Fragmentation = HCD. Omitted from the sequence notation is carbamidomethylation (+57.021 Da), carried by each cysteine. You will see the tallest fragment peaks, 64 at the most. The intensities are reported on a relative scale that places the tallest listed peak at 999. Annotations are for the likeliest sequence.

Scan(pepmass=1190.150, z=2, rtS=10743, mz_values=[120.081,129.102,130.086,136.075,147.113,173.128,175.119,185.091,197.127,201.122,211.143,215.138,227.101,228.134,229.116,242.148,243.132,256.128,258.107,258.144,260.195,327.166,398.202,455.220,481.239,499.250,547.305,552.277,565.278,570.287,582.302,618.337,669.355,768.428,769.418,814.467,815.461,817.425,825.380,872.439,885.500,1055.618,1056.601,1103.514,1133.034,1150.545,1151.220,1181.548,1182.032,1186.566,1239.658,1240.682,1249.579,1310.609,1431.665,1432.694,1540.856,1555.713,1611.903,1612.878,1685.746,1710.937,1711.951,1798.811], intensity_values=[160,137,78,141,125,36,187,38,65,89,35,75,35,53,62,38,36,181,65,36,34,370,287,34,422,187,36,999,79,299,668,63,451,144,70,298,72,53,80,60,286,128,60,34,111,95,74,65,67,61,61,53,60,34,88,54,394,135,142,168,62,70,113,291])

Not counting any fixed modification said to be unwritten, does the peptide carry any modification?
Yes. The peptide carries the following: acetylation on the N-terminus.

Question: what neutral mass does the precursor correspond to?
2378.285 Da, found by subtracting 1.00728 from the m/z and multiplying the difference by 2.

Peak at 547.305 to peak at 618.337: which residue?
Subtraction gives 71.032, which matches the residue mass of alanine (A) (71.037).

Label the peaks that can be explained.
147.113 = y1 | 547.305 = y5 | 618.337 = y6 | 814.467 = y8 | 885.500 = y9 | 1055.618 = y11 | 1540.856 = y16 | 1611.903 = y17 | 185.091 = b2 | 256.128 = b3 | 327.166 = b4 | 398.202 = b5 | 499.250 = b6 | 570.287 = b7 | 669.355 = b8 | 768.428 = b9 | 129.102 = y1-H2O | 130.086 = y1-NH3 | 258.144 = y2-H2O | 481.239 = b6-H2O | 552.277 = b7-H2O | 228.134 = a3 | 173.128 = internal-TV-CO | 197.127 = internal-PV | 201.122 = internal-TV | 215.138 = internal-LE-CO | 242.148 = internal-AVA | 243.132 = internal-LE

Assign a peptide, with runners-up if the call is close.
(ac)-AAAAATAVVAPTSTVAVAPVASALEK (confident, 99%)